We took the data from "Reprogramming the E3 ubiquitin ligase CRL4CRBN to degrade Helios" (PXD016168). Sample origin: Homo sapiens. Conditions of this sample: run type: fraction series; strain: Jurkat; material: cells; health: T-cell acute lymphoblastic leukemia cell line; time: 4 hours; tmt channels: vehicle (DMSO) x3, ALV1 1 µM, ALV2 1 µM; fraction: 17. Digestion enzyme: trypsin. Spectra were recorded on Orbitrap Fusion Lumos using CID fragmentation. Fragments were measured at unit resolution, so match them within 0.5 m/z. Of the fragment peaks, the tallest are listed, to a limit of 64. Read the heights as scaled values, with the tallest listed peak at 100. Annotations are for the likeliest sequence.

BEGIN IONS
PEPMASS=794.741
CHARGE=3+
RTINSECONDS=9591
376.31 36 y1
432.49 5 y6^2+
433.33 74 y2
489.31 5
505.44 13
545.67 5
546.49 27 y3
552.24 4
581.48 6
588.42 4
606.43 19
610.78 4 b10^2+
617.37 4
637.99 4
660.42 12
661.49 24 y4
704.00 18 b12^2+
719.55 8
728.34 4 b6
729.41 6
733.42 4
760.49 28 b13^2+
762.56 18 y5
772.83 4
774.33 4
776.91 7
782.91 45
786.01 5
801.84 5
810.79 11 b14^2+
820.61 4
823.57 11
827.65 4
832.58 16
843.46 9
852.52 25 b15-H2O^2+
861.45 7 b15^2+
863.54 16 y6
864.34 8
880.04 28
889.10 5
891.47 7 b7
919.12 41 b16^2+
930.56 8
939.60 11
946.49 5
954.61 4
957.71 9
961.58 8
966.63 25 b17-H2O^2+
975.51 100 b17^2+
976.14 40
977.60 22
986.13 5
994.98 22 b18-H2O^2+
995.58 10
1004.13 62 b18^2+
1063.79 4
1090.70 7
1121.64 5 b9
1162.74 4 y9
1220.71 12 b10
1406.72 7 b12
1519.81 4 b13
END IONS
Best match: HTDVQFYTEVGEITTDLGK(tmt) [0.99]
Mods: a TMT 6/10/11-plex tag on K19
Intensity explained: 61%
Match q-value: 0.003
Protein match: FACT complex subunit SPT16 (SUPT16H, Q9Y5B9)
Protein positions: 735-753
Species: Homo sapiens
Order not fixed by the main ion series: H1-F6, T8-E9, G11-E12